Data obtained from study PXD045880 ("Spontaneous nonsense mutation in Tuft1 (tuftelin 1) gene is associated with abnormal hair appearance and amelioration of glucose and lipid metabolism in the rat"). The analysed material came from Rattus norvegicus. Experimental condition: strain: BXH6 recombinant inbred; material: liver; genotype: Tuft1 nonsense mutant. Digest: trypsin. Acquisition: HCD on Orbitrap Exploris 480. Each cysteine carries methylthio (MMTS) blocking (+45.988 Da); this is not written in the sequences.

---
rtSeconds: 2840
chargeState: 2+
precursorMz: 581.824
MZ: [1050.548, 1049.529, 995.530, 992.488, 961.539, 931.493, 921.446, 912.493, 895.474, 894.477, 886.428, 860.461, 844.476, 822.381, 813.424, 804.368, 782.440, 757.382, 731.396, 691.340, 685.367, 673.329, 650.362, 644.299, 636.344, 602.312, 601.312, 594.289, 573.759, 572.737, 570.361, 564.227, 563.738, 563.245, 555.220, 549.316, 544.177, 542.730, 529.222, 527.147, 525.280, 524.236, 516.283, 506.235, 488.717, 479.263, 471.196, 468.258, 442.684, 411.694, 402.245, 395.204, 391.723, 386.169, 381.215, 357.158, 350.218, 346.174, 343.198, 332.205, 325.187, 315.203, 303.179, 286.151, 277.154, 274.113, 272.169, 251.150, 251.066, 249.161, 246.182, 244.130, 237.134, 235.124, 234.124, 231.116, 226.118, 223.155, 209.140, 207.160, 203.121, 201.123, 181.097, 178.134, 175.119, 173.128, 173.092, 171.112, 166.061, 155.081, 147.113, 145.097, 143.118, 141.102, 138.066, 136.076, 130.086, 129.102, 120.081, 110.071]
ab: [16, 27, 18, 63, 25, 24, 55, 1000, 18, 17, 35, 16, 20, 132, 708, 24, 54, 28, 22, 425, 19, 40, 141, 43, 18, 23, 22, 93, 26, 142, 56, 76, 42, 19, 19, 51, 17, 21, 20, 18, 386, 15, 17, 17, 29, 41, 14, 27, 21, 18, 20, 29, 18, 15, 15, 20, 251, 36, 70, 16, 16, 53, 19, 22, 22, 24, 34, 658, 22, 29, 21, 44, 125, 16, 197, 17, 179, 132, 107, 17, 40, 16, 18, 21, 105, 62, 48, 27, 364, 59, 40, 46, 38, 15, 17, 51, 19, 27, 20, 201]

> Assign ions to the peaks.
[(110.071, "immonium H"), (120.081, "immonium F"), (136.076, "immonium Y"), (175.119, "y1"), (209.140, "internal HV-CO"), (223.155, "a2"), (237.134, "internal HV"), (251.150, "b2"), (286.151, "y2-NH3"), (303.179, "y2"), (332.205, "b3-H2O"), (350.218, "b3"), (402.245, "y3"), (525.280, "y8++"), (549.316, "y4"), (650.362, "y5"), (813.424, "y6"), (860.461, "b7"), (894.477, "y7-H2O"), (895.474, "y7-NH3"), (912.493, "y7")]

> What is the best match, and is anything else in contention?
{"IHVYTFVQR": "near certain, 99%"}
Likely co-fragmented peptide: ATAVMPDGQFK/2 at m/z 582.79, with y1 147.113, b2 173.092, b3 244.130, b4 343.198, y4 479.263, y5 594.289, y6 691.340, y7 822.381, y8 921.446, y9 992.488